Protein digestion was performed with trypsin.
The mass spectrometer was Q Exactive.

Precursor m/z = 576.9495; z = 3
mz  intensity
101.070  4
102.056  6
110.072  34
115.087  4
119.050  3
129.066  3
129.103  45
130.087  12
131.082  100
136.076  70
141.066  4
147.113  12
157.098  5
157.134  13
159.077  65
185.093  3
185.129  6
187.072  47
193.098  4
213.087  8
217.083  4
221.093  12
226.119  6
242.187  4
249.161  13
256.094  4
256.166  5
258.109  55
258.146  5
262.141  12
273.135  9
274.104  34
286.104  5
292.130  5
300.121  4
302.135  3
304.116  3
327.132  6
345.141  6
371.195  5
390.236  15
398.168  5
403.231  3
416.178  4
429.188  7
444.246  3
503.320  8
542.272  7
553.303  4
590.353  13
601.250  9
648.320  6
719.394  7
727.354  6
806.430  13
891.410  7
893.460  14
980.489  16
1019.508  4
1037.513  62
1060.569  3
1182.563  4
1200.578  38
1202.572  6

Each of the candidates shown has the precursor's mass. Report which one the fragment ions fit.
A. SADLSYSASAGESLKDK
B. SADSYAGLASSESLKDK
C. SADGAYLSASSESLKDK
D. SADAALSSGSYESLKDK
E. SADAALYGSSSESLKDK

Selected: E, SADAALYGSSSESLKDK. Match counts for b and y ions: 8 for A, 10 for B, 10 for C, 11 for D and 15 for E.

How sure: near certain
Peaks accounted for: a2 131.082; immonium Y 136.076; b2 159.077; y10 1037.513; internal-ADA 258.109; internal-AD 187.072; y1-H2O 129.103; y11 1200.578; b3 274.104; y9 980.489; y3 390.236; y8 893.460; internal-AL-CO 157.134; y5 590.353; y7 806.430; y1 147.113; y2 262.141; internal-YG 221.093; y1-NH3 130.087; y4 503.320; y6 719.394; immonium E 102.056; b4-H2O 327.132; b4 345.141; internal-AL 185.129; b5-H2O 398.168; internal-SSE-H2O 286.104; internal-AAL 256.166; internal-DAAL 371.195; y10-H2O 1019.508; internal-YG-CO 193.098; y11-H2O 1182.563; b2-H2O 141.066; internal-LK 242.187; b3-H2O 256.094; internal-SE 217.083; b5 416.178; internal-SSE 304.116; internal-SLKD 444.246
Apparently also in the isolation window: HYGALQGLNKAETAEK (3+, m/z 577.30): b4 429.188; b5 542.272; y6 648.320; b7 727.354; y10 1060.569